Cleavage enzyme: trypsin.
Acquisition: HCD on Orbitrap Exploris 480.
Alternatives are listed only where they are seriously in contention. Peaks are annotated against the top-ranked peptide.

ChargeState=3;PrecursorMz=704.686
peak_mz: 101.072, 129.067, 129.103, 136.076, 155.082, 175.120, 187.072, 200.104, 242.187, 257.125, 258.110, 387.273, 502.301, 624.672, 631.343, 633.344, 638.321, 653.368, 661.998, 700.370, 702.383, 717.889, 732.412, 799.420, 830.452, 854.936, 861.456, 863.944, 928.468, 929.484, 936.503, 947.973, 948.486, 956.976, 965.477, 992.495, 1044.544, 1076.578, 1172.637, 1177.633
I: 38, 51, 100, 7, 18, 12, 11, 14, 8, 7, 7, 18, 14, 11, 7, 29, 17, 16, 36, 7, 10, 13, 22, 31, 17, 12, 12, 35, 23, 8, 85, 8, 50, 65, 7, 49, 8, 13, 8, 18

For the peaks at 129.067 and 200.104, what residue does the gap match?
It works out to 71.037, which fits alanine (A) (residue mass 71.037).

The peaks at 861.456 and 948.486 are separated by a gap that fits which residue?
Observed 87.030, residue mass 87.032, matched to serine (S).

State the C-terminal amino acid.
Arginine [R].

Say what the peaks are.
m/z 175.120: y1 +R
m/z 387.273: y3 +VL
m/z 502.301: y4 +D
m/z 633.344: y5 +M
m/z 732.412: y6 +V
m/z 861.456: y7 +E
m/z 948.486: y8 +S
m/z 1076.578: y9 +K
m/z 1177.633: y10 +T
m/z 653.368: y11(2+) +K
m/z 717.889: y12(2+) +E
m/z 799.420: y13(2+) +Y
m/z 863.944: y14(2+) +E
m/z 928.468: y15(2+) +E
m/z 956.976: y16(2+) +G
m/z 638.321: y16(3+)
m/z 992.495: y17(2+) +A
m/z 661.998: y17(3+)
m/z 129.067: b2 +GA
m/z 200.104: b3 +A
m/z 257.125: b4 +G
m/z 854.936: y14-H2O(2+)
m/z 947.973: y16-H2O(2+)
m/z 101.072: a2
m/z 187.072: internal GE
m/z 258.110: internal AGE
m/z 136.076: imm. Y

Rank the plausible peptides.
{"GAAGEEYEKTKSEVMDVLR": 0.99}
Looks chimeric with: IKPDLQFVKDVQAAGGEAVK (3+, m/z 705.07): b2 242.187, y7 631.343, y8 702.383, y11 1044.544, y12 1172.637